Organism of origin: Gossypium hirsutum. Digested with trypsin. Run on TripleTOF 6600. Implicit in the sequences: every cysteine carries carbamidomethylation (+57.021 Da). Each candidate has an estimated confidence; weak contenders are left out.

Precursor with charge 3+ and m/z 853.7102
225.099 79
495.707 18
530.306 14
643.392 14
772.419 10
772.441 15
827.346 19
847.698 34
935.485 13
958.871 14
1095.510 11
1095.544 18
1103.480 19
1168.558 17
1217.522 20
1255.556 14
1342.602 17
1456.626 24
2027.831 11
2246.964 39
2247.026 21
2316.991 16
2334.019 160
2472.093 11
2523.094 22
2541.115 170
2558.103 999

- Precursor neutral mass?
  2558.109 Da, found by subtracting 1.00728 from the m/z and multiplying the difference by 3.

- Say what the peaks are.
  - y4, 530.306
- y5 +L, 643.392
- y6 +E, 772.441
- y7 +Y, 935.485
- y8 +C, 1095.510
- y9 +C, 1255.556
- y10 +S, 1342.602
- y11 +N, 1456.626
- y20, 2472.093
- b2 +SH, 225.099
- b8, 827.346
- b9 2+ +Y, 495.707
- b10 +L, 1103.480
- b11 +N, 1217.522
- b16 2+, 958.871
- y19-H2O, 2316.991
- prec-H2O 3+, 847.698

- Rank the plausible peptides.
  SHSGYGTHYLNSCCYELQNLR [0.99]

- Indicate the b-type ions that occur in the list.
  b2, b8, b9, b10, b11 and b16.

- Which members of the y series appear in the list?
  y4, y5, y6, y7, y8, y9, y10, y11 and y20.

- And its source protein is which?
  2S albumin seed storage protein (LOC107959765, A0A1U8PKJ6), residues 65 to 85.